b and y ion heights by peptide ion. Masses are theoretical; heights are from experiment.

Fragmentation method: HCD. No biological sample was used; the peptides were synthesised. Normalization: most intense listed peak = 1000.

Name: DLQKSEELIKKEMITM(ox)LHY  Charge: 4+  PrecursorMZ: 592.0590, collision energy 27
peak 182.08 / 1000 [y1]
peak 229.12 / 333 [b2]
peak 670.35 / 667 [y16 3+]
peak 680.31 / 1000 [y5]
peak 711.88 / 333 [y11 2+]
peak 713.04 / 667 [y17 3+]
peak 728.72 / 667 [b18 3+]

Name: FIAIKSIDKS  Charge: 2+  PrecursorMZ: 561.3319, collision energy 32
peak 106.05 / 60 [y1]
peak 234.14 / 110 [y2]
peak 261.16 / 520 [b2]
peak 332.20 / 310 [b3]
peak 349.17 / 70 [y3]
peak 431.26 / 180 [y8 2+]
peak 445.28 / 30 [b4]
peak 462.26 / 30 [y4]
peak 487.80 / 100 [y9 2+]
peak 549.29 / 210 [y5]
peak 660.41 / 30 [b6]
peak 677.38 / 310 [y6]
peak 790.47 / 180 [y7]
peak 861.50 / 1000 [y8]
peak 888.52 / 70 [b8]
peak 974.59 / 60 [y9]

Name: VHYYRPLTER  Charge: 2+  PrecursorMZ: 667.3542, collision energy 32
peak 175.12 / 800 [y1]
peak 237.13 / 1000 [b2]
peak 400.20 / 400 [b3]
peak 615.35 / 400 [y5]
peak 617.82 / 200 [y9 2+]
peak 1159.59 / 400 [b9]

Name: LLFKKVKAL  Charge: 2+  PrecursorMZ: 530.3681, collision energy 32
peak 132.10 / 230 [y1]
peak 203.14 / 340 [y2]
peak 227.18 / 730 [b2]
peak 331.23 / 280 [y3]
peak 343.75 / 70 [y6 2+]
peak 374.24 / 70 [b3]
peak 417.28 / 880 [y7 2+]
peak 429.30 / 220 [b7 2+]
peak 430.30 / 160 [y4]
peak 464.82 / 320 [b8 2+]
peak 473.83 / 900 [y8 2+]
peak 502.34 / 40 [b4]
peak 558.40 / 550 [y5]
peak 630.43 / 120 [b5]
peak 686.49 / 540 [y6]
peak 729.50 / 240 [b6]
peak 833.56 / 1000 [y7]
peak 857.60 / 70 [b7]
peak 928.63 / 40 [b8]
peak 946.64 / 190 [y8]

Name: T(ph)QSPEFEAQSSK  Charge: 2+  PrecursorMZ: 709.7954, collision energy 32
peak 147.11 / 100 [y1]
peak 234.14 / 120 [y2]
peak 310.08 / 80 [b2]
peak 321.18 / 230 [y3]
peak 397.11 / 40 [b3]
peak 449.24 / 120 [y4]
peak 511.74 / 260 [y9 2+]
peak 520.27 / 220 [y5]
peak 555.26 / 60 [y10 2+]
peak 649.32 / 210 [y6]
peak 796.38 / 350 [y7]
peak 925.43 / 200 [y8]
peak 1022.48 / 1000 [y9]
peak 1109.51 / 230 [y10]
peak 1237.57 / 20 [y11]

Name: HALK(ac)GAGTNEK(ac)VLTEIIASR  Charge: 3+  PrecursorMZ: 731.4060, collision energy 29
peak 175.12 / 110 [y1]
peak 209.10 / 70 [b2]
peak 262.15 / 160 [y2]
peak 322.19 / 30 [b3]
peak 333.19 / 270 [y3]
peak 389.71 / 10 [b8 2+]
peak 446.27 / 250 [y4]
peak 492.29 / 180 [b4]
peak 511.26 / 100 [b10 2+]
peak 549.31 / 60 [b5]
peak 559.36 / 350 [y5]
peak 586.36 / 40 [y10 2+]
peak 596.31 / 290 [b11 2+]
peak 620.35 / 170 [b6]
peak 645.84 / 220 [b12 2+]
peak 650.88 / 20 [y11 2+]
peak 677.37 / 70 [b7]
peak 688.40 / 390 [y6]
peak 702.39 / 60 [b13 2+]
peak 752.91 / 50 [b14 2+]
peak 778.42 / 130 [b8]
peak 789.45 / 830 [y7]
peak 817.43 / 20 [b15 2+]
peak 892.46 / 120 [b9]
peak 902.53 / 1000 [y8]
peak 1001.60 / 560 [y9]
peak 1009.55 / 40 [b19 2+]
peak 1021.51 / 270 [b10]
peak 1171.70 / 70 [y10]
peak 1191.61 / 200 [b11]
peak 1290.68 / 110 [b12]
peak 1300.75 / 20 [y11]
peak 1403.76 / 20 [b13]

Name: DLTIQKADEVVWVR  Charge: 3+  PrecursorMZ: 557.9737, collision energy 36
peak 175.12 / 400 [y1]
peak 229.12 / 450 [b2]
peak 274.19 / 220 [y2]
peak 280.17 / 40 [y4 2+]
peak 330.17 / 210 [b3]
peak 443.24 / 120 [b8 2+]
peak 460.27 / 940 [y3]
peak 551.31 / 270 [y9 2+]
peak 559.34 / 1000 [y4]
peak 606.83 / 390 [b11 2+]
peak 615.34 / 60 [y10 2+]
peak 658.40 / 350 [y5]
peak 671.88 / 20 [y11 2+]
peak 722.40 / 100 [y12 2+]
peak 770.44 / 70 [b7]
peak 787.45 / 380 [y6]
peak 885.47 / 80 [b8]
peak 902.47 / 490 [y7]
peak 973.51 / 920 [y8]
peak 1014.51 / 90 [b9]
peak 1101.61 / 390 [y9]
peak 1212.65 / 80 [b11]
peak 1229.66 / 150 [y10]

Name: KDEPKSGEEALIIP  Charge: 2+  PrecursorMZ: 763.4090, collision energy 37
peak 116.07 / 960 [y1]
peak 229.15 / 470 [y2]
peak 244.13 / 150 [b2]
peak 373.17 / 520 [b3]
peak 436.21 / 40 [b8 2+]
peak 470.22 / 90 [b4]
peak 500.73 / 140 [b9 2+]
peak 536.25 / 910 [b10 2+]
peak 592.79 / 770 [b11 2+]
peak 598.32 / 240 [b5]
peak 649.34 / 120 [b12 2+]
peak 685.35 / 60 [b6]
peak 742.37 / 50 [b7]
peak 871.42 / 140 [b8]
peak 1000.46 / 170 [b9]
peak 1071.50 / 540 [b10]
peak 1184.58 / 1000 [b11]
peak 1297.66 / 400 [b12]
peak 1410.75 / 30 [b13]

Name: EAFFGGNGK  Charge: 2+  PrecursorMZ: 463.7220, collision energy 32
peak 147.11 / 30 [y1]
peak 201.09 / 200 [b2]
peak 204.13 / 100 [y2]
peak 290.15 / 60 [y6 2+]
peak 318.18 / 60 [y3]
peak 348.16 / 30 [b3]
peak 363.68 / 20 [y7 2+]
peak 375.20 / 120 [y4]
peak 432.22 / 1000 [y5]
peak 579.29 / 530 [y6]
peak 726.36 / 160 [y7]
peak 797.39 / 20 [y8]

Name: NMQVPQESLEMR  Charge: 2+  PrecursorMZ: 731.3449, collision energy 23
peak 175.12 / 20 [y1]
peak 246.09 / 70 [b2]
peak 306.16 / 20 [y2]
peak 374.15 / 380 [b3]
peak 435.20 / 20 [y3]
peak 473.22 / 350 [b4]
peak 495.24 / 80 [y8 2+]
peak 544.77 / 20 [y9 2+]
peak 608.80 / 50 [y10 2+]
peak 635.32 / 20 [y5]
peak 674.32 / 20 [y11 2+]
peak 892.42 / 20 [y7]
peak 989.47 / 1000 [y8]
peak 1088.54 / 160 [y9]
peak 1216.60 / 80 [y10]

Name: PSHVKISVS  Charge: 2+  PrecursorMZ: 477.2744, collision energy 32
peak 106.05 / 860 [y1]
peak 185.09 / 450 [b2]
peak 205.12 / 470 [y2]
peak 322.15 / 680 [b3]
peak 375.22 / 310 [b7 2+]
peak 385.23 / 830 [y7 2+]
peak 421.22 / 1000 [b4]
peak 424.75 / 380 [b8 2+]
peak 428.75 / 640 [y8 2+]
peak 533.33 / 380 [y5]
peak 549.31 / 320 [b5]
peak 632.40 / 460 [y6]
peak 662.40 / 190 [b6]
peak 749.43 / 250 [b7]
peak 769.46 / 270 [y7]